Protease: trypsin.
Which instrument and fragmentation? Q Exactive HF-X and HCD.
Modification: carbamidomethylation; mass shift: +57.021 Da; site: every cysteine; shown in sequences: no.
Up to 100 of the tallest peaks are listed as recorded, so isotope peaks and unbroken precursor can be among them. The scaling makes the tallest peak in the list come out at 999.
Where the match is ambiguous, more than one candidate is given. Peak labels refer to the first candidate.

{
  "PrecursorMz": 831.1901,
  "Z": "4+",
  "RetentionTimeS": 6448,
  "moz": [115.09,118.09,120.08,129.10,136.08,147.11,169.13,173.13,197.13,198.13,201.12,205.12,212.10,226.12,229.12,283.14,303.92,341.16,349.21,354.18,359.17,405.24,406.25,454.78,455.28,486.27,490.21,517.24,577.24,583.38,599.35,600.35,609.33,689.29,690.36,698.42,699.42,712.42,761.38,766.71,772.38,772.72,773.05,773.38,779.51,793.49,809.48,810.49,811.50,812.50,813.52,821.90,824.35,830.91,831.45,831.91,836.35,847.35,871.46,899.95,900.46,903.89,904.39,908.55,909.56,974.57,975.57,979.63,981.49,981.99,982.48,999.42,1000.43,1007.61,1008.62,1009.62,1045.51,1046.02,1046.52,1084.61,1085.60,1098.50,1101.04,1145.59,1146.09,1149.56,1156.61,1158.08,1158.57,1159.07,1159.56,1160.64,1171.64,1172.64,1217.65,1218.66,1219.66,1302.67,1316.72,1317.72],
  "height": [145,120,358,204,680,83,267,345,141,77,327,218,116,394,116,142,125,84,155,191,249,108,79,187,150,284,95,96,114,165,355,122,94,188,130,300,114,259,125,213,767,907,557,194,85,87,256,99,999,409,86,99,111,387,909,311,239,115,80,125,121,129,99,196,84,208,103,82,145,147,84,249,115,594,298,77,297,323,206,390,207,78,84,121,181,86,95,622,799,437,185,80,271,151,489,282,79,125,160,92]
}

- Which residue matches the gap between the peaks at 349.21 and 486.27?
  Gap: 137.06 | Match: histidine (H) | Residue mass: 137.06

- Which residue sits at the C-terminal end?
  Lysine, written K.

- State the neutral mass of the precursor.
  The expression (m/z − 1.00728) × 4 evaluates to 3320.731 Da.

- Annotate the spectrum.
    147.11 y1 +K
  349.21 y3 +TT
  486.27 y4 +H
  698.42 y6 +VL
  974.57 y8 +YL
  1160.64 y10 +DA
  1217.65 y11 +G
  609.33 y11++
  1316.72 y12 +V
  871.46 y15++ +DFY
  899.95 y16++ +G
  981.49 y17++ +Y
  1045.51 y19++ +GA
  1158.08 y21++ +PQ
  772.38 y21+++
  229.12 b2 +VE
  599.35 b5 +KLE
  712.42 b6 +L
  811.50 b7 +V
  406.25 b7++
  908.55 b8 +P
  454.78 b8++
  1007.61 b9 +V
  129.10 y1-H2O
  1101.04 y20-NH3++
  1149.56 y21-NH3++
  793.49 b7-H2O
  201.12 a2
  169.13 int VP-CO
  197.13 int VP
  198.13 int PQ-CO
  226.12 int PQ
  283.14 int PQG
  354.18 int PQGA
  517.24 int PQGAY
  120.08 immonium F
  136.08 immonium Y
  455.28 b8++ isotope
  600.35 b5 isotope
  699.42 y6 isotope
  772.72 y21+++ isotope
  773.05 y21+++ 2nd isotope
  773.38 y21+++ 3rd isotope
  812.50 b7 isotope
  909.56 b8 isotope
  975.57 y8 isotope
  981.99 y17++ isotope
  1008.62 b9 isotope
  1009.62 b9 2nd isotope
  1046.02 y19++ isotope
  1046.52 y19++ 2nd isotope
  1158.57 y21++ isotope
  1159.07 y21++ 2nd isotope
  1159.56 y21++ 3rd isotope
  1218.66 y11 isotope
  1219.66 y11 2nd isotope
  1317.72 y12 isotope

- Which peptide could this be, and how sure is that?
  VEKLELVPVPQGAYGDFYVGDAYLVLHTTK (98%)

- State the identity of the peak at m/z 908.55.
  Identity of m/z 908.55: b8 - the first 8 residues (VEKLELVP), charge 1+.

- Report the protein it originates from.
  Scinderin (Scin, Q60604), residues 24 to 53.